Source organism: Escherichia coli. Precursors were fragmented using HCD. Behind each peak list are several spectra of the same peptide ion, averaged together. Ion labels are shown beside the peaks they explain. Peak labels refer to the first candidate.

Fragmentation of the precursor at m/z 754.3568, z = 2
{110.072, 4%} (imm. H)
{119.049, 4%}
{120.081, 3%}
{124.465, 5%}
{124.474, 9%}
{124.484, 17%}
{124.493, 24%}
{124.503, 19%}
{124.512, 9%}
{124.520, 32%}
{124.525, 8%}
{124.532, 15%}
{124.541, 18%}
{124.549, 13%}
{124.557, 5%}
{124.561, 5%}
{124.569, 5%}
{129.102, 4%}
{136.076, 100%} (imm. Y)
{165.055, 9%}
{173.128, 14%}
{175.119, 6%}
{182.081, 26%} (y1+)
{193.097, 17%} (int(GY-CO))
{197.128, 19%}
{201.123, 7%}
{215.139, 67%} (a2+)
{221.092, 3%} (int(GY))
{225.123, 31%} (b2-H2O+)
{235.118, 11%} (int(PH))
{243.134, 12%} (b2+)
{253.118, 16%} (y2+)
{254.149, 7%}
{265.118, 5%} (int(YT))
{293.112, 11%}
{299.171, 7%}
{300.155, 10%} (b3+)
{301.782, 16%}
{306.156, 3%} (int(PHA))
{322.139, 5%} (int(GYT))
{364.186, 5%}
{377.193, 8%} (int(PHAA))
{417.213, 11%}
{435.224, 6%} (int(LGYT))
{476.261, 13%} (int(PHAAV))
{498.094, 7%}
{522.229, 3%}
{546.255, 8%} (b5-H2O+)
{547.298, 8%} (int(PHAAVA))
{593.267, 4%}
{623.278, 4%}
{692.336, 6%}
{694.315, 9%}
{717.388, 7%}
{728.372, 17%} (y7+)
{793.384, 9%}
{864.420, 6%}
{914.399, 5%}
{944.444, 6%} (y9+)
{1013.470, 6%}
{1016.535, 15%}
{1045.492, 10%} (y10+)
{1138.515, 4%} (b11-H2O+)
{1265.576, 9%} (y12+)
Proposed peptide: ELGYTSEPHAAVAY
Reliability: 0.99
Calculated mass: 1506.6991 Da
Explained intensity: 51%
Cleavages seen: 7 of 13
Taxon: Escherichia coli
Residues whose order the peaks leave open: E1-L2, S6-E7, P8-V12